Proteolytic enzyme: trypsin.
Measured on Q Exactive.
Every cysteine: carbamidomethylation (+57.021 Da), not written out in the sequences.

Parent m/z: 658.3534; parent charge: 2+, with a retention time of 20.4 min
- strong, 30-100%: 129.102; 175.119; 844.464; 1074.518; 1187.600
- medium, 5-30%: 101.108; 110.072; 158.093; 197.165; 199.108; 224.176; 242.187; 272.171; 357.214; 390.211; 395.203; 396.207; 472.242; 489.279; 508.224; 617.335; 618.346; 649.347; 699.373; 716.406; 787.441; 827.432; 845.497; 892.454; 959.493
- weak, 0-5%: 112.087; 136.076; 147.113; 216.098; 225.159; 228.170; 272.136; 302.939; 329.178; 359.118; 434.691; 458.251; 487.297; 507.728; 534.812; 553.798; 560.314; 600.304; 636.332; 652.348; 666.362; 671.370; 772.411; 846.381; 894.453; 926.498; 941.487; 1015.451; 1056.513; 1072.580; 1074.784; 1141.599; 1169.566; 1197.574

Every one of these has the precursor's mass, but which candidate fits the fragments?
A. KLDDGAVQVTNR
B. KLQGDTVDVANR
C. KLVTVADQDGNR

A

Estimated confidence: 0.99
Ion assignments: 1074.518 [y10], 844.464 [y8], 1187.600 [y11], 175.119 [y1], 959.493 [y9], 649.347 [prec-H2O++], 472.242 [b4], 716.406 [y6], 617.335 [y5], 787.441 [y7], 390.211 [y3], 357.214 [b3], 242.187 [b2], 101.108 [a1], 489.279 [y4], 224.176 [b2-H2O], 158.093 [y1-NH3], 699.373 [b7], 827.432 [b8], 600.304 [b6], 216.098 [internal-TN], 112.087 [immonium R-NH3], 225.159 [b2-NH3], 272.136 [y2-NH3], 1056.513 [y10-H2O], 941.487 [y9-H2O], 671.370 [a7], 1141.599 [b11], 926.498 [b9], 359.118 [internal-DDGA]